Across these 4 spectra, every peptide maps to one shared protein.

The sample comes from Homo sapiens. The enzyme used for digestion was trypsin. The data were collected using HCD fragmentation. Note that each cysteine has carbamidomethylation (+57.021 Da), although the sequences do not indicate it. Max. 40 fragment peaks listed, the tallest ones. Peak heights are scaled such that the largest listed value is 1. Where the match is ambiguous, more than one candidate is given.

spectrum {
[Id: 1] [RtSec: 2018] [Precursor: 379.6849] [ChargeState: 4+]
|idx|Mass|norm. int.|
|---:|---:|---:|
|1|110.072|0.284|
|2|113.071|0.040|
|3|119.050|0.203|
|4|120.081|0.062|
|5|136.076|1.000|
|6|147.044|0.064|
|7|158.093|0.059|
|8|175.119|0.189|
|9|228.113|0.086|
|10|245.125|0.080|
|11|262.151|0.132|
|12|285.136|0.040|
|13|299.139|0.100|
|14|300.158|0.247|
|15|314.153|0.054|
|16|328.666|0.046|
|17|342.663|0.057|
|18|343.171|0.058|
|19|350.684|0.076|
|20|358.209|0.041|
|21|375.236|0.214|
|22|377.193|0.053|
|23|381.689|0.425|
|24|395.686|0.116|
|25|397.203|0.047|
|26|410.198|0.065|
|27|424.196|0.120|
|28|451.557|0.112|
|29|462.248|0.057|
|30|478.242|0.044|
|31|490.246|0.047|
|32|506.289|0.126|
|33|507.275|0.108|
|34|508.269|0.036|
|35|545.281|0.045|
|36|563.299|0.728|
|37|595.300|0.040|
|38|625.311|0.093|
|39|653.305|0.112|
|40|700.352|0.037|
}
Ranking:
- YYGREFHGMISR | near certain
Fragment assignments: immonium H = 110.072, immonium F = 120.081, immonium Y = 136.076, y(1)-NH3 = 158.093, y(1) = 175.119, y(2)-NH3 = 245.125, y(2) = 262.151, int FH = 285.136, a(2) = 299.139, int GRE = 343.171, y(6)++ = 350.684, y(3)-NH3 = 358.209, y(3) = 375.236, int YGR = 377.193, y(10)+++ = 397.203, y(11)+++ = 451.557, y(5) = 563.299, y(10)++ = 595.300, y(6) = 700.352

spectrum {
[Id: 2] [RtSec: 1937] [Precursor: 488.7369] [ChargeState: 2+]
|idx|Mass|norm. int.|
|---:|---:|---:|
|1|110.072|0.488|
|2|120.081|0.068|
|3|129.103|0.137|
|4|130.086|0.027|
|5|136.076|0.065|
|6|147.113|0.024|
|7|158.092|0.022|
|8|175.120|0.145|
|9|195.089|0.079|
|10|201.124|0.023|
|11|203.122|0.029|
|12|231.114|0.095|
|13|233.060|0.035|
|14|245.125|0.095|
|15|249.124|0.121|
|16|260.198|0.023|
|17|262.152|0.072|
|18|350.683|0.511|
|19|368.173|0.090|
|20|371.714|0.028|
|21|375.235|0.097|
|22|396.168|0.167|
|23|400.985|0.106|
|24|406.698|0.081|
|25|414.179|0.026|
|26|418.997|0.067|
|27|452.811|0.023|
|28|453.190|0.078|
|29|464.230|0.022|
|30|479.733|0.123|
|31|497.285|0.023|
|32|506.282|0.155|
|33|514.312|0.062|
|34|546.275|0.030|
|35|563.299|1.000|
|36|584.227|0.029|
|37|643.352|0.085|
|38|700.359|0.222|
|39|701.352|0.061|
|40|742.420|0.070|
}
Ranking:
- EFHGMISR | near certain
Fragment assignments: immonium H = 110.072, immonium F = 120.081, y(1)-NH3 = 158.092, y(1) = 175.120, int HG = 195.089, int IS = 201.124, y(2)-NH3 = 245.125, a(2) = 249.124, y(2) = 262.152, y(6)++ = 350.683, y(3) = 375.235, b(3)-H2O = 396.168, b(3) = 414.179, b(4)-H2O = 453.190, precursor-H2O++ = 479.733, y(4) = 506.282, y(5)-NH3 = 546.275, y(5) = 563.299, b(5)-H2O = 584.227, y(6) = 700.359

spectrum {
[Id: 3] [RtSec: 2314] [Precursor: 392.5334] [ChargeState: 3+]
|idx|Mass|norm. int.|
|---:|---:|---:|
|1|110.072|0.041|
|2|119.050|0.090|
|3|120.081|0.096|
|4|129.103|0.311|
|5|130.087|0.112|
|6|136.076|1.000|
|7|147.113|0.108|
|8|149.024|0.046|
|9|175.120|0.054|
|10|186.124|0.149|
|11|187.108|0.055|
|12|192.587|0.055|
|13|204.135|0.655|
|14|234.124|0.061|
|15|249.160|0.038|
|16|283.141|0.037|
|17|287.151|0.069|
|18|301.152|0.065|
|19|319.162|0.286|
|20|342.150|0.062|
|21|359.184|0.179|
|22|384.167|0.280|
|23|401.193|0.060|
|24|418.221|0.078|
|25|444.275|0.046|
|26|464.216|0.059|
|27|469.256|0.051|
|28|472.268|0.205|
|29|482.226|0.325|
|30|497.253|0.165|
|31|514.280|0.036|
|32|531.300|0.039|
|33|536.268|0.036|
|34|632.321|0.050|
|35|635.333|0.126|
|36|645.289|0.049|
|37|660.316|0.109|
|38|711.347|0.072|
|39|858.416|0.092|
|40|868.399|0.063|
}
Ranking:
- NFRLYYDGK | near certain
Fragment assignments: immonium F = 120.081, y(1)-H2O = 129.103, y(1)-NH3 = 130.087, immonium Y = 136.076, y(1) = 147.113, y(2)-H2O = 186.124, y(2)-NH3 = 187.108, y(2) = 204.135, a(2) = 234.124, y(3)-H2O = 301.152, y(3) = 319.162, b(3)-NH3 = 401.193, b(3) = 418.221, y(4)-H2O = 464.216, y(4) = 482.226, b(4)-NH3 = 514.280, b(4) = 531.300, y(5) = 645.289

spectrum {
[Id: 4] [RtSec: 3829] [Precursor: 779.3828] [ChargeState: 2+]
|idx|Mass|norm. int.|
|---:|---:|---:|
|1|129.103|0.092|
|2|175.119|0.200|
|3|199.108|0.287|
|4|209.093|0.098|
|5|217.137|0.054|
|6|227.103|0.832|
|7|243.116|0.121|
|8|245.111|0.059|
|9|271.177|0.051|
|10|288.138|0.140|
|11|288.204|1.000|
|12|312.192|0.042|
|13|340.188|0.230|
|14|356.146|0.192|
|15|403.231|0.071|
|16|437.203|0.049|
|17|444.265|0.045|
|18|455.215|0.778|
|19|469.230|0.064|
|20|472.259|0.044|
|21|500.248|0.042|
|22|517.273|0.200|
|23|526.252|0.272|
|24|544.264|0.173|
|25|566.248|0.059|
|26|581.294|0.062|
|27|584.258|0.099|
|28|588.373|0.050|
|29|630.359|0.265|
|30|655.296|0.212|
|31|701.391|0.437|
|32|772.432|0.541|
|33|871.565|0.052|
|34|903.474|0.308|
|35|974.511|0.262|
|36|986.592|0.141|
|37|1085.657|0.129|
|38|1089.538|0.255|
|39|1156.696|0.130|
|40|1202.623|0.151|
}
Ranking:
- [+42.0106]-SPELDAMAALNDIR | near certain
Fragment assignments: y(1) = 175.119, a(2) = 199.108, b(2)-H2O = 209.093, b(2) = 227.103, y(2)-NH3 = 271.177, y(2) = 288.204, int PEL = 340.188, b(3) = 356.146, y(3) = 403.231, int PELD = 455.215, b(4) = 469.230, y(4)-NH3 = 500.248, y(4) = 517.273, int PELDA = 526.252, b(5)-H2O = 566.248, b(5) = 584.258, y(5) = 630.359, b(6) = 655.296, y(6) = 701.391, y(7) = 772.432, y(8) = 903.474, y(9) = 974.511, y(10) = 1089.538, y(11) = 1202.623

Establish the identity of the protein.
N-chimaerin (CHN1, P15882).

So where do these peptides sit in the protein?
YYGREFHGMISR (45-56), EFHGMISR (49-56), NFRLYYDGK (94-102), SPELDAMAALNDIR (429-442).

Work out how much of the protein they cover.
8%, that is 35 of 459 residues.